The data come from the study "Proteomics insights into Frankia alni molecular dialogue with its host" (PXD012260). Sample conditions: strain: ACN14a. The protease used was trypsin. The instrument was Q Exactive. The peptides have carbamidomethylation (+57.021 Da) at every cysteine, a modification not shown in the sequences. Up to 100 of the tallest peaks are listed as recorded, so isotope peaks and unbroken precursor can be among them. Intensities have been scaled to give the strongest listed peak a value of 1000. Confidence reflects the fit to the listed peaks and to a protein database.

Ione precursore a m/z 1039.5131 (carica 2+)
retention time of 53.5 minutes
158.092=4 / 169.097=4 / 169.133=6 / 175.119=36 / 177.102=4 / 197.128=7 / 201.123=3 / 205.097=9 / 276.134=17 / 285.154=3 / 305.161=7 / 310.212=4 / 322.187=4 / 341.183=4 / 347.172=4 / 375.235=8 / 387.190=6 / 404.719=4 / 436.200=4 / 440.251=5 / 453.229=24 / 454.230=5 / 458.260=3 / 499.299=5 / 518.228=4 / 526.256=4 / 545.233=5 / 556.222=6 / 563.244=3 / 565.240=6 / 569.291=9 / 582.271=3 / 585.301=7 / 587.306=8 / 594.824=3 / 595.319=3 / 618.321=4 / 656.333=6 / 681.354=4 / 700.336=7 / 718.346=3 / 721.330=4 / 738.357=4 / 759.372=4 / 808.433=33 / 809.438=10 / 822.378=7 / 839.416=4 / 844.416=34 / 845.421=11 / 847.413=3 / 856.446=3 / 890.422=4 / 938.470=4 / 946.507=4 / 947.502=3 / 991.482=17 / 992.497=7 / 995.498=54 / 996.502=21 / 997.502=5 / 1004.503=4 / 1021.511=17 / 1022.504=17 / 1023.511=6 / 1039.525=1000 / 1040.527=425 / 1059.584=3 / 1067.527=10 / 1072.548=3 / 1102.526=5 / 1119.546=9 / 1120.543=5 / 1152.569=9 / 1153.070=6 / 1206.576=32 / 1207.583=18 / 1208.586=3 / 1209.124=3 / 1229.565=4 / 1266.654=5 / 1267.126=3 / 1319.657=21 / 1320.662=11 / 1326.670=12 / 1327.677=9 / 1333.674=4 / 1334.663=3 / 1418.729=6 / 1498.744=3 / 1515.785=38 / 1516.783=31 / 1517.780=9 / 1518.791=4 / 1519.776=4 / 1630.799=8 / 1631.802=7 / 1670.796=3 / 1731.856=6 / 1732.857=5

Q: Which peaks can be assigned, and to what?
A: {"175.119": "y1", "375.235": "y3", "618.321": "y5", "844.416": "y7", "991.482": "y8", "1119.546": "y9", "1206.576": "y10", "1319.657": "y11", "1418.729": "y12", "1515.785": "y13", "1630.799": "y14", "1731.856": "y15", "205.097": "b2", "276.134": "b3", "347.172": "b4", "563.244": "b6", "759.372": "b8", "158.092": "y1-NH3", "1102.526": "y9-NH3", "1498.744": "y13-NH3", "545.233": "b6-H2O", "177.102": "a2", "169.133": "int. PV-CO", "197.128": "int. PV", "201.123": "int. LS", "310.212": "int. PVL", "845.421": "y7+i", "1120.543": "y9+i", "1207.583": "y10+i", "1208.586": "y10+2i", "1320.662": "y11+i", "1516.783": "y13+i", "1517.780": "y13+2i", "1518.791": "y13+3i", "1631.802": "y14+i", "1732.857": "y15+i"}

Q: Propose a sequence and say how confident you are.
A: GFAATDPVLSQFPEQDTVR (confidence 99%)

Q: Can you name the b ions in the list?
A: b2, b3, b4, b6 and b8.